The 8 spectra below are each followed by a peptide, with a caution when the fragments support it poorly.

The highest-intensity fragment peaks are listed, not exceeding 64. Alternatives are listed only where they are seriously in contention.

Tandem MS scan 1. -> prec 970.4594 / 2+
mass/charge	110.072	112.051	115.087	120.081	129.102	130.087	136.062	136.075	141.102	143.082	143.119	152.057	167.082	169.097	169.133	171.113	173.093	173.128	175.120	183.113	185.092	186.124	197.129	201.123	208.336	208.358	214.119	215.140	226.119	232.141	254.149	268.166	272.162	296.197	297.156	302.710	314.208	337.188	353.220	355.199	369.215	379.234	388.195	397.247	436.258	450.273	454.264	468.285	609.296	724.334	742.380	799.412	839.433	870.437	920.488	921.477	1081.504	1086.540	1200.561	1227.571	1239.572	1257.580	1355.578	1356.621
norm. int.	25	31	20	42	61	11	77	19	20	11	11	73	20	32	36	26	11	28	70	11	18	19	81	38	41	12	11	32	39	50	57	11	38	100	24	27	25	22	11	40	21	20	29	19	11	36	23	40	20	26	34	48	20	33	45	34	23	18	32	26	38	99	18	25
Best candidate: LTVATVGGGSEAGPSGLSS(+79.97)GR - favoured, 80% / LTVATVGGGSEAGPSGLS(+79.97)SGR - outside chance, 20%
Same sequence; the site is what is uncertain.
Protein's organism: Neurospora crassa
Measured neutral mass: 1938.904 Da
Fragment matches, assuming the first: b3-H2O = 296.197 | y15-H3PO4 = 1257.580 | b2-H2O = 197.129 | y1 = 175.120 | int(TVA-H2O) = 254.149 | y2 = 232.141 | y9-H3PO4 = 799.412 | int(PSGL) = 355.199 | b5-H2O = 468.285 | int(AGP) = 226.119 | int(TVA) = 272.162 | prec-H3PO4²⁺ = 921.477 | y8-H3PO4 = 742.380 | y10-H3PO4 = 870.437 | b2 = 215.140 | y14-H3PO4 = 1200.561 | y4-H3PO4 = 388.195 | b3 = 314.208 | y15 = 1355.578 | int(VGG) = 214.119

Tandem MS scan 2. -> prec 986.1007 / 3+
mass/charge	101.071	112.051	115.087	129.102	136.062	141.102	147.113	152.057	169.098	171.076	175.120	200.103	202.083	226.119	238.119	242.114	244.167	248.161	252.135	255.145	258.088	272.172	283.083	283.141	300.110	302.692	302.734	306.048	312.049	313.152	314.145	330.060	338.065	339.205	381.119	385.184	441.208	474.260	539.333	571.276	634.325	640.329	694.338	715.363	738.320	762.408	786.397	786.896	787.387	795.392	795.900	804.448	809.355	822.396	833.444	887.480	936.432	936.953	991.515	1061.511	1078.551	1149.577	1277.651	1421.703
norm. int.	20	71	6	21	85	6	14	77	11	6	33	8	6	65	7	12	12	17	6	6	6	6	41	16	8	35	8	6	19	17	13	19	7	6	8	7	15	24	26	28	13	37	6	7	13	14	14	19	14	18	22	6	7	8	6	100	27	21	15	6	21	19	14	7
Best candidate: TGGPQTTSPAAQSTASAS(+79.97)PQIQAPS(+79.97)PETK - uncertain, 45% / TGGPQTTS(+79.97)PAAQSTASASPQIQAPS(+79.97)PETK - outside chance, 20% / TGGPQTTSPAAQSTAS(+79.97)ASPQIQAPS(+79.97)PETK - outside chance, 10%
Same sequence; the site is what is uncertain.
Measured neutral mass: 2955.280 Da
Fragment matches, assuming the first: y6-H3PO4 = 640.329 | y4 = 474.260 | y1-H2O = 129.102 | Q immonium = 101.071 | b4 = 313.152 | y2 = 248.161 | b5 = 441.208 | y1 = 147.113 | y6 = 738.320 | y7 = 809.355

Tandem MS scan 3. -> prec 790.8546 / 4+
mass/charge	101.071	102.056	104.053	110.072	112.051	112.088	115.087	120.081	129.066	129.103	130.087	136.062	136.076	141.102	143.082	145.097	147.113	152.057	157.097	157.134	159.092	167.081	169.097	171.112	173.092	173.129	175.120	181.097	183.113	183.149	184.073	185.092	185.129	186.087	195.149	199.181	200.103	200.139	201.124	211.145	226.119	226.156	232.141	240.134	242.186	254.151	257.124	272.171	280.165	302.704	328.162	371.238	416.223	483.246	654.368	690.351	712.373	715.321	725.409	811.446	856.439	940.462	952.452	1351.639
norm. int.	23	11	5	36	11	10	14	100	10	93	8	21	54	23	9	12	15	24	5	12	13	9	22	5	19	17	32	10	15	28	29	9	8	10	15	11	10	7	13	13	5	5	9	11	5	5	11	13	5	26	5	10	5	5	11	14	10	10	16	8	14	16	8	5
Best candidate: TAAQFSVS(+79.97)PSTFQS(+79.97)PISSSSFMASALAHR - outside chance, 25% / TAAQFS(+79.97)VSPSTFQS(+79.97)PISSSSFMASALAHR - outside chance, 10% / TAAQFS(+79.97)VS(+79.97)PSTFQSPISSSSFMASALAHR - outside chance, 5%
Same sequence; the site is what is uncertain.
Measured neutral mass: 3159.389 Da
Fragment matches, assuming the first: F immonium = 120.081 | H immonium = 110.072 | y1 = 175.120 | Q immonium = 101.071 | b2 = 173.092 | y7 = 725.409 | y8 = 856.439 | a2 = 145.097 | y6 = 654.368 | R-NH3 immonium = 112.088 | y13 = 1351.639 | M immonium = 104.053 | b3-H2O = 226.119

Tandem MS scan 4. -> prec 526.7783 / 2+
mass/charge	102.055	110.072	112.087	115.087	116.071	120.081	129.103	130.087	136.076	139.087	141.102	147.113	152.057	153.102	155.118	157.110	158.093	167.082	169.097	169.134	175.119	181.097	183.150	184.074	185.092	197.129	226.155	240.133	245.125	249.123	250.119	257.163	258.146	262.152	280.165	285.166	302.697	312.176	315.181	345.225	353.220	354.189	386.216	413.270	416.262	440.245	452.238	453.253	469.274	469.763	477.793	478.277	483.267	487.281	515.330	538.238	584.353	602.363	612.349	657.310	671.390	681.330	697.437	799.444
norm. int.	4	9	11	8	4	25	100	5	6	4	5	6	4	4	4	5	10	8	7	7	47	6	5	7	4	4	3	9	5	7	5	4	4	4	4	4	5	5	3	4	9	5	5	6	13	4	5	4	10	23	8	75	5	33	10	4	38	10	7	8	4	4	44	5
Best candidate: (+42.01)-SKIS(+79.97)VAAVR - secure, 99%
Mods: acetylation on the N-terminus and phosphorylation on S4
Molecular formula: C42H78N13O16P
Error: -0.6 ppm
Protein's organism: Neurospora crassa
Measured neutral mass: 1051.542 Da
Fragment matches: y1 = 175.119 | y7-H3PO4 = 697.437 | y6-H3PO4 = 584.353 | y4 = 416.262 | R-NH3 immonium = 112.087 | y5 = 515.330 | y1-NH3 = 158.093 | b2-H2O = 240.133 | b3-H2O = 353.220 | prec-H3PO4²⁺ = 477.793 | y8-H3PO4²⁺ = 413.270 | y1-H2O = 157.110 | y3 = 345.225 | a1 = 102.055 | y8-H2O²⁺ = 453.253 | y2-NH3 = 257.163 | b2 = 258.146

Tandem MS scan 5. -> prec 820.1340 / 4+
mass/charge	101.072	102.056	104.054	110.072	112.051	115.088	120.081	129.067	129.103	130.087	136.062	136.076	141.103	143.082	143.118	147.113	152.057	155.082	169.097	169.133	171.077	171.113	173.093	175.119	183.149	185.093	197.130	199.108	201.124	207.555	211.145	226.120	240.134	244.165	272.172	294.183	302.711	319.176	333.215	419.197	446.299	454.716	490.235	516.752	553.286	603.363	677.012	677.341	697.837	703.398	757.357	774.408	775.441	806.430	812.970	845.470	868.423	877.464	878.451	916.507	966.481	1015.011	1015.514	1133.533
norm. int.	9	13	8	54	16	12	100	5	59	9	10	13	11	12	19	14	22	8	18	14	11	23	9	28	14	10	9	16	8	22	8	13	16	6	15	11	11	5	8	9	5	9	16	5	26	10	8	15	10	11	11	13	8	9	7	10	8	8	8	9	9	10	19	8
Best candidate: TPSQTQHGAAATPPVSTPFSMAHAALS(+79.97)PHGSR - probable, 85%
Mods: phosphorylation on S27
Molecular formula: C137H214N43O47PS
Error: -2.0 ppm
Protein's organism: Neurospora crassa
Measured neutral mass: 3276.507 Da
Fragment matches: F immonium = 120.081 | H immonium = 110.072 | y1 = 175.119 | y5 = 553.286 | a2 = 171.113 | y20-H3PO4²⁺ 13C = 1015.514 | b10²⁺ = 490.235 | b2 = 199.108 | int(PPV) = 294.183 | y20-H3PO4²⁺ = 1015.011 | Q immonium = 101.072 | y8-H3PO4 = 806.430 | b8²⁺ = 419.197 | b9²⁺ = 454.716 | y19-H3PO4²⁺ = 966.481 | y9-H3PO4 = 877.464 | b12-H2O = 1133.533 | y17-H3PO4²⁺ = 868.423 | M immonium = 104.054 | b11-H2O²⁺ = 516.752 | y3 = 319.176

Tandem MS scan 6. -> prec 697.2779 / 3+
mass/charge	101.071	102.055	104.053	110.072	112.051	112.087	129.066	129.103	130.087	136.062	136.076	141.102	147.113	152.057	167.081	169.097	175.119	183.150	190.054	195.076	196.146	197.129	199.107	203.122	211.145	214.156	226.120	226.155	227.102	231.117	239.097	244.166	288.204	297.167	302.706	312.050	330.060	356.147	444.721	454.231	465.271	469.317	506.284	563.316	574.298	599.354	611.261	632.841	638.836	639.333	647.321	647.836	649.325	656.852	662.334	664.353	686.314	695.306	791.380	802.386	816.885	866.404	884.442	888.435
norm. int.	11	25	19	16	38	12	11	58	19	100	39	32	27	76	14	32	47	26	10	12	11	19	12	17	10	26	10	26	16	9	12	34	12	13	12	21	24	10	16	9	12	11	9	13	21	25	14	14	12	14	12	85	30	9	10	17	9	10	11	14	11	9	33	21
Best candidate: VKSDDDS(+79.97)DMEPEEVEGTK - uncertain, 40% / VKS(+79.97)DDDSDMEPEEVEGTK - outside chance, 20%
Same sequence; the site is what is uncertain.
Measured neutral mass: 2088.812 Da
Fragment matches, assuming the first: y1-H2O = 129.103 | y1 = 147.113 | E immonium = 102.055 | y8 = 888.435 | M immonium = 104.053 | y1-NH3 = 130.087 | y8²⁺ = 444.721 | y7 = 791.380 | b2-NH3 = 211.145 | y6 = 662.334

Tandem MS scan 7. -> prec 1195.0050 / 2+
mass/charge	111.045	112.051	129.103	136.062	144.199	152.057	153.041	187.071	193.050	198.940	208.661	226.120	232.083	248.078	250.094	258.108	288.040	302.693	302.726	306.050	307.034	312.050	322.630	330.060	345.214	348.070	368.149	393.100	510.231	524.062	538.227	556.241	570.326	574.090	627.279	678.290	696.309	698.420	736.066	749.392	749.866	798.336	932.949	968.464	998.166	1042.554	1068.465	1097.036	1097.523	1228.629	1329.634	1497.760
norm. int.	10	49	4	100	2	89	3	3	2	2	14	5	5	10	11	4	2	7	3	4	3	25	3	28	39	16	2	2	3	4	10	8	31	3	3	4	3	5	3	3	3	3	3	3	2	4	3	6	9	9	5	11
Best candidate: DAAAS(+79.97)GTAS(+79.97)PATGESGEAKPQPTK - uncertain, 45% / DAAASGT(+79.97)AS(+79.97)PATGESGEAKPQPTK - uncertain, 45%
Same sequence; the site is what is uncertain.
Protein's organism: Neurospora crassa
Measured neutral mass: 2387.995 Da
Fragment matches, assuming the first: y3 = 345.214 | y5 = 570.326 | y15 = 1497.760 | y12 = 1228.629 | b7-H3PO4 = 556.241 | y6 = 698.420 | b3 = 258.108 | y1-H2O = 129.103 | y10 = 1042.554 | b2 = 187.071 | b8-H3PO4 = 627.279

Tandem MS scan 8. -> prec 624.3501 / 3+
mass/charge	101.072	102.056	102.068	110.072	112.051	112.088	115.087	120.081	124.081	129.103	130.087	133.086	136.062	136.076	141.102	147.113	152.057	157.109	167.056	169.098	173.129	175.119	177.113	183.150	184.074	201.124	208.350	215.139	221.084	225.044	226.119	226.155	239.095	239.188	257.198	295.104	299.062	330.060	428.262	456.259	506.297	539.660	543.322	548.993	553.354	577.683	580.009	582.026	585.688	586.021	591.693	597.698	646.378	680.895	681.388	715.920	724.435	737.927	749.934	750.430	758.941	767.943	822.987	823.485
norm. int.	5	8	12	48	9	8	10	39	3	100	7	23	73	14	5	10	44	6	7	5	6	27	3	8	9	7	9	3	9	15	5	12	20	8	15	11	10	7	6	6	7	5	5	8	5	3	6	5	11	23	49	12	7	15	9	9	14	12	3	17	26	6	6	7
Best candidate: KKS(+79.97)GELVRPALRPPSR - probable, 90%
Mods: phosphorylation on S3
Molecular formula: C78H140N27O24P
Error: -0.9 ppm
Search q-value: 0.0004
Protein's organism: Neurospora crassa
Measured neutral mass: 1870.028 Da
Fragment matches: b2²⁺ = 129.103 | prec-H3PO4³⁺ = 591.693 | y1 = 175.119 | y14-H3PO4²⁺ = 758.941 | b2 = 257.198 | y13²⁺ = 724.435 | y13-NH3²⁺ = 715.920 | E immonium = 102.056 | b2-H2O = 239.188 | R-NH3 immonium = 112.088 | y15-H3PO4²⁺ 13C = 823.485 | y1-H2O = 157.109 | y4 = 456.259 | y15-H3PO4²⁺ = 822.987

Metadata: Source species: Neurospora crassa. Proteolytic enzyme: trypsin. Spectra from Q Exactive.